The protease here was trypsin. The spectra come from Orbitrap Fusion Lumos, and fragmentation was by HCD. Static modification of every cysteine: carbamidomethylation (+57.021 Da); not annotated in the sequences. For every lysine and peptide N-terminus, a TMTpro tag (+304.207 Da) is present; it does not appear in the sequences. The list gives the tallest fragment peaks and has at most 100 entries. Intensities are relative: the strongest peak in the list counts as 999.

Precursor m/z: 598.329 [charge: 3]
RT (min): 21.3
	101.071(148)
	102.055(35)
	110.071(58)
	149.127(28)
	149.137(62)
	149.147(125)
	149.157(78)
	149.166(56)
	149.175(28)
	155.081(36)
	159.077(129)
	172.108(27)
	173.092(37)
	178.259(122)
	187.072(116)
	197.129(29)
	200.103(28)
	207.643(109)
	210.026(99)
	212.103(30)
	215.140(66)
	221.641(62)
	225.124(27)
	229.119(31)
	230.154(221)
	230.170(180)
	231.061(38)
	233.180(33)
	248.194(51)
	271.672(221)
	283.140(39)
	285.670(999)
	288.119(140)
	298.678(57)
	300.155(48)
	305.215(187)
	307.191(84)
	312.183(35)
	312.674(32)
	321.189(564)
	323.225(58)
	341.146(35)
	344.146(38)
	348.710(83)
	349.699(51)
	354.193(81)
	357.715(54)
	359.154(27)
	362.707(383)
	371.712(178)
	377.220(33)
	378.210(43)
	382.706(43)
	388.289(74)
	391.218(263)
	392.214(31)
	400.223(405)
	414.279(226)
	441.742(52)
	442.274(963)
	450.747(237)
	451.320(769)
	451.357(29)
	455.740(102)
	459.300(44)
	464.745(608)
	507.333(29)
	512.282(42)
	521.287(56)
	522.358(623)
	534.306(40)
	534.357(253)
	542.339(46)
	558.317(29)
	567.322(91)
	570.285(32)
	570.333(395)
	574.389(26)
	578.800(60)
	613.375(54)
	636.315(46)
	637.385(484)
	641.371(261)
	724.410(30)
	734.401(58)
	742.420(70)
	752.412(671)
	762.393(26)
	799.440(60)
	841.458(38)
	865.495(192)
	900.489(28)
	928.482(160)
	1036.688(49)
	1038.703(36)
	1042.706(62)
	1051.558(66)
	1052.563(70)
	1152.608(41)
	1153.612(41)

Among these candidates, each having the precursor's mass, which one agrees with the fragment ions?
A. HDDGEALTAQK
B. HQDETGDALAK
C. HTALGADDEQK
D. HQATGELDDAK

HQATGELDDAK, listed as D.

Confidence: 0.99
Matched peaks: [(101.07, "imm(Q)"), (102.06, "imm(E)"), (110.07, "imm(H)"), (155.08, "AT-H2O internal"), (159.08, "TG internal"), (172.11, "QA-CO internal"), (173.09, "AT internal"), (187.07, "GE internal"), (200.10, "QA internal"), (221.64, "b1^2+"), (229.12, "LD internal"), (231.06, "DD internal"), (285.67, "b2^2+"), (288.12, "TGE internal"), (300.16, "GEL internal"), (305.22, "cleaved tag"), (312.18, "b3-H2O^2+"), (312.67, "b3-NH3^2+"), (321.19, "b3^2+"), (344.15, "LDD internal"), (359.15, "ATGE internal"), (362.71, "b4-H2O^2+"), (371.71, "b4^2+"), (391.22, "b5-H2O^2+"), (400.22, "b5^2+"), (414.28, "a1"), (442.27, "b1"), (451.32, "y1"), (455.74, "b6-H2O^2+"), (464.75, "b6^2+"), (512.28, "b7-H2O^2+"), (521.29, "b7^2+"), (522.36, "y2"), (542.34, "a2"), (570.29, "b8-NH3^2+"), (570.33, "b2"), (578.80, "b8^2+"), (613.38, "a3"), (636.32, "b9^2+"), (637.39, "y3"), (641.37, "b3"), (724.41, "b4-H2O"), (734.40, "y4-H2O"), (742.42, "b4"), (752.41, "y4"), (799.44, "b5"), (865.50, "y5"), (900.49, "a6"), (928.48, "b6"), (1051.56, "y7"), (1052.56, "y7 M+1"), (1152.61, "y8"), (1153.61, "y8 M+1")]